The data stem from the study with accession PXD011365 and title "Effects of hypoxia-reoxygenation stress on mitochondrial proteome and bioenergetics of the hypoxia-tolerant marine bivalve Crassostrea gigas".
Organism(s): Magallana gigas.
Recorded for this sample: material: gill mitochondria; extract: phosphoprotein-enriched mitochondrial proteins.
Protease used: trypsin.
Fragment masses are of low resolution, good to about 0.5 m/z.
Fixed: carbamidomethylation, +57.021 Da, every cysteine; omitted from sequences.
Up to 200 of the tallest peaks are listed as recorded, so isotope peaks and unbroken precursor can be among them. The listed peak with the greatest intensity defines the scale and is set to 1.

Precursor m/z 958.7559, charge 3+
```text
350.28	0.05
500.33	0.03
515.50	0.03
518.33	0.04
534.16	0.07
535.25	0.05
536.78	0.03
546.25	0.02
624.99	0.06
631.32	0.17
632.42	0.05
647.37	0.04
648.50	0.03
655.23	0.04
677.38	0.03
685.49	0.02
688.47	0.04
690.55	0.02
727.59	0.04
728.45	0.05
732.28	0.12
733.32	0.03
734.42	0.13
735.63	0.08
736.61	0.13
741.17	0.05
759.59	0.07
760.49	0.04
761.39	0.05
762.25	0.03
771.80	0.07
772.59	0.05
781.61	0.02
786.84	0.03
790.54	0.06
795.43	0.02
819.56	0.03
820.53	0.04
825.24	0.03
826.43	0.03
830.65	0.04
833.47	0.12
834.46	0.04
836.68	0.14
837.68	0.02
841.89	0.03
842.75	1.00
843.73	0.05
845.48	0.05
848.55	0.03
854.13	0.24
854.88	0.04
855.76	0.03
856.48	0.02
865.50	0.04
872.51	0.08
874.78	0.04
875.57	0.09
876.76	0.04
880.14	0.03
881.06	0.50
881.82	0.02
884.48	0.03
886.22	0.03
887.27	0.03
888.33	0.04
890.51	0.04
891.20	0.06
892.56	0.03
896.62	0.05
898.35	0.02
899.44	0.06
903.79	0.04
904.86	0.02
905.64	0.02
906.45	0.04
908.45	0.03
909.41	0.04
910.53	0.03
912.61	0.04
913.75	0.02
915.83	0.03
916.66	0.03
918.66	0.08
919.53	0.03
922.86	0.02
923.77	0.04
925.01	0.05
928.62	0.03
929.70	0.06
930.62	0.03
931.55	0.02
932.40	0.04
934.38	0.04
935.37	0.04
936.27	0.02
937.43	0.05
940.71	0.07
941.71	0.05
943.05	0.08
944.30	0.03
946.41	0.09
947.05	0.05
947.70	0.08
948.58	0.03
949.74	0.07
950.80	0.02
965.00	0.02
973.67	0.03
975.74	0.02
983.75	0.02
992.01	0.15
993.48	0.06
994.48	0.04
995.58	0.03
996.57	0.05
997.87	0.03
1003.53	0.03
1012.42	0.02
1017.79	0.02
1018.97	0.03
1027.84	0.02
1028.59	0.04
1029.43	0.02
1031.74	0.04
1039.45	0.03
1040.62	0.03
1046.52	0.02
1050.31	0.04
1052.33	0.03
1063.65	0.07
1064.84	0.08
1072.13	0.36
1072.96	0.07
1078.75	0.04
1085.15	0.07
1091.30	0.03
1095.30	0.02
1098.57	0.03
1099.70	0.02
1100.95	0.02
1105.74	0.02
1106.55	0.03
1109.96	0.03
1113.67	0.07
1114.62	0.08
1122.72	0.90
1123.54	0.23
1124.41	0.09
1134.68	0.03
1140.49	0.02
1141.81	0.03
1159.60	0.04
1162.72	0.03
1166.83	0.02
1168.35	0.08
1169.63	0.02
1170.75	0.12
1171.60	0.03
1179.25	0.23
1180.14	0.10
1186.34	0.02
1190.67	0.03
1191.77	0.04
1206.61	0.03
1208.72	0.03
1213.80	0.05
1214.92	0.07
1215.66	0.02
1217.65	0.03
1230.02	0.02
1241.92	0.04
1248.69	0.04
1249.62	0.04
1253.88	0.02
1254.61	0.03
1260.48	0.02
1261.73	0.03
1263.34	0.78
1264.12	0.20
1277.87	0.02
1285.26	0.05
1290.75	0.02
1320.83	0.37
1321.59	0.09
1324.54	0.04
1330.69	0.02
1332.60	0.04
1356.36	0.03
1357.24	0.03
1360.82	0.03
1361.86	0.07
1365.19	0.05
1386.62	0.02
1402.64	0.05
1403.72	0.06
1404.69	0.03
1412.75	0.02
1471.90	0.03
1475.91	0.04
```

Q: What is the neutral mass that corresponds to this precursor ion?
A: Multiplying (m/z − 1.00728) by 3 gives a neutral mass of 2873.246 Da.

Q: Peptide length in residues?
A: 25 residues.

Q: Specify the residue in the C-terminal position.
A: Lysine (K)

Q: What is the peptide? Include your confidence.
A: YADPALTCFEPETMGNMIVGMDFHK (99%)

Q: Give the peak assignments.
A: 518.33 -> b5 | 546.25 -> y4 | 631.32 -> b6 | 632.42 -> b6 M+1 | 677.38 -> y5 | 732.28 -> b7 | 733.32 -> b7 M+1 | 734.42 -> y6 | 833.47 -> y7 | 834.46 -> y7 M+1 | 842.75 -> b15²⁺ or y22³⁺ | 854.13 -> y15²⁺ | 881.06 -> y23³⁺ | 946.41 -> y8 | 992.01 -> y17²⁺ | 1039.45 -> b9 | 1072.13 -> y18²⁺ | 1122.72 -> y19²⁺ | 1168.35 -> b10 | 1179.25 -> y20²⁺ | 1263.34 -> y22²⁺ | 1320.83 -> y23²⁺

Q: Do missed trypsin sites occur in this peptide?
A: Missed cleavages: none.

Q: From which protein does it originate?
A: calcium/calmodulin-dependent protein kinase (CGI_10026068, K1PZN1), residues 383 to 407 (not unique: other genes encoding it, 1).

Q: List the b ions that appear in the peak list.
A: b5, b6, b7, b9 and b10.